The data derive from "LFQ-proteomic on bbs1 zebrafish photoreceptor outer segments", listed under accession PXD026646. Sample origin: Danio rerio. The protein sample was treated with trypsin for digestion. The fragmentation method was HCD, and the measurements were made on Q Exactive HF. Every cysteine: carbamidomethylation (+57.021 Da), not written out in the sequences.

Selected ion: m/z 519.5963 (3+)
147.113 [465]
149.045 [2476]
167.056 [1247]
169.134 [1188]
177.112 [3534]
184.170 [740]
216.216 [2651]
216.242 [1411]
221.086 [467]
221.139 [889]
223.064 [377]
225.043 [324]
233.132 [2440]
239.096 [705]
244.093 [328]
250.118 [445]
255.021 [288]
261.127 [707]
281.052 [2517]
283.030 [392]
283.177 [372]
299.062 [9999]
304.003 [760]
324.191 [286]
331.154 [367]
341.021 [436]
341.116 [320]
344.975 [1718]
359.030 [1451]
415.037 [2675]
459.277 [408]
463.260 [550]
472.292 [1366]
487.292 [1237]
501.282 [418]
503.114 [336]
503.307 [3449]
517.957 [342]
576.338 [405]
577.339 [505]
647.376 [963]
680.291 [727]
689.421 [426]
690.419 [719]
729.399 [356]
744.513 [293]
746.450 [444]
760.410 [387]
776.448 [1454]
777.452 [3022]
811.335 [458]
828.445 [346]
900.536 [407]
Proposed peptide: HEAAVDGMVSNISVK
Certainty: 90%
Molecular formula: C65H109N19O23S; Cleavages seen: 4 of 14; From protein: Receptor expression-enhancing protein 6 (reep6, Q66IF1); Position in protein: 151-165; Species: Danio rerio; Measured neutral mass: 1555.767 Da; Residues the ladder does not order: H1-G7, S10-V14
Peak assignments:
147.113 [465] <y(1)>
149.045 [2476] <?>
167.056 [1247] <?>
169.134 [1188] <?>
177.112 [3534] <?>
184.170 [740] <?>
216.216 [2651] <?>
216.242 [1411] <?>
221.086 [467] <?>
221.139 [889] <?>
223.064 [377] <?>
225.043 [324] <?>
233.132 [2440] <?>
239.096 [705] <?>
244.093 [328] <?>
250.118 [445] <?>
255.021 [288] <?>
261.127 [707] <?>
281.052 [2517] <?>
283.030 [392] <?>
283.177 [372] <?>
299.062 [9999] <?>
304.003 [760] <?>
324.191 [286] <y(6)++>
331.154 [367] <?>
341.021 [436] <?>
341.116 [320] <?>
344.975 [1718] <?>
359.030 [1451] <?>
415.037 [2675] <?>
459.277 [408] <?>
463.260 [550] <?>
472.292 [1366] <?>
487.292 [1237] <?>
501.282 [418] <?>
503.114 [336] <?>
503.307 [3449] <?>
517.957 [342] <?>
576.338 [405] <?>
577.339 [505] <?>
647.376 [963] <y(6)>
680.291 [727] <b(7)>
689.421 [426] <?>
690.419 [719] <?>
729.399 [356] <?>
744.513 [293] <?>
746.450 [444] <y(7)>
760.410 [387] <?>
776.448 [1454] <?>
777.452 [3022] <?>
811.335 [458] <b(8)>
828.445 [346] <?>
900.536 [407] <?>